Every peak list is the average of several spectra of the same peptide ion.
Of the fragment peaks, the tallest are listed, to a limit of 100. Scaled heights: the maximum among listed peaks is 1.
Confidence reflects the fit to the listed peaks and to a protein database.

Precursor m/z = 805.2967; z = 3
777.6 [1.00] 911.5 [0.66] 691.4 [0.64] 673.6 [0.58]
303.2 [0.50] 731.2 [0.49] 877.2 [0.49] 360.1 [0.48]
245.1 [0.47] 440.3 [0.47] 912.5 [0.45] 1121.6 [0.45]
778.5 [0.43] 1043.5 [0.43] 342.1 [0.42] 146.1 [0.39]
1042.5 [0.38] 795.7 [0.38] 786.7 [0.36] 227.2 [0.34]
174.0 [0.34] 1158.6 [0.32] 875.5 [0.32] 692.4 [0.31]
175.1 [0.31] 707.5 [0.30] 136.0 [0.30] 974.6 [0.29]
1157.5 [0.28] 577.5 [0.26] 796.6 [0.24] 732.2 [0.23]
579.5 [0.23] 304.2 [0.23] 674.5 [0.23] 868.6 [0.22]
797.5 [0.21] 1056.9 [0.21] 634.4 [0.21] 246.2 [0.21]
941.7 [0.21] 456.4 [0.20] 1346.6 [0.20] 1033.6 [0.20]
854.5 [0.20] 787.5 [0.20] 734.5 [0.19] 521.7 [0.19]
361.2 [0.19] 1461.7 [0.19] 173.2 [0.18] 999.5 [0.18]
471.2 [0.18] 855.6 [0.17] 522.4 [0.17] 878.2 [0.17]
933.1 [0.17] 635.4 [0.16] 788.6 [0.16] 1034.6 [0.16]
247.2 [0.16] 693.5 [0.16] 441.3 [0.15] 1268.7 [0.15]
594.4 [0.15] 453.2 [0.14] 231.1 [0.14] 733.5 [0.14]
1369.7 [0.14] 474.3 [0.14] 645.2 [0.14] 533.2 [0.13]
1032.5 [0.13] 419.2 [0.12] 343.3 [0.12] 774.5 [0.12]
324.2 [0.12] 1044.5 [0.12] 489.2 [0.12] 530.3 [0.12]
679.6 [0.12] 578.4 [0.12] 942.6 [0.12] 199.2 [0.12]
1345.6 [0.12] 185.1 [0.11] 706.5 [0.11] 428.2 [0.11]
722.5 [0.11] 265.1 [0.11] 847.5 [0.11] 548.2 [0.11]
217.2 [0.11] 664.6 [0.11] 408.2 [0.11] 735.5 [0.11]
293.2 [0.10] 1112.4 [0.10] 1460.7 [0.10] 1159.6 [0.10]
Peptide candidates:
  [Acetyl]-MEDDEYEDGMDMGYGGHHQR (confidence 99%)
Bonds covered: 16 of 19 | Order not shown by the fragments: E2-D4, G9-M10
Fragment matches:
146.1	a1
174.0	b1
175.1	y1
303.2	y2
440.3	y3
441.3	y3 13C
456.4	y8^2
533.2	b4
577.5	y4
578.4	y4 13C
579.5	y10^2
634.4	y5
673.6	y12^2
691.4	y6
692.4	y6 13C
731.2	y13^2
795.7	y14^2
854.5	y7
877.2	y15^2
911.5	y8
912.5	y8 13C
941.7	y16^2
1042.5	y9
1157.5	y10
1345.6	y12
1460.7	y13

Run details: Organism of origin: Zea mays. The data were collected using HCD fragmentation. MS2 resolution: low (0.5 m/z tolerance).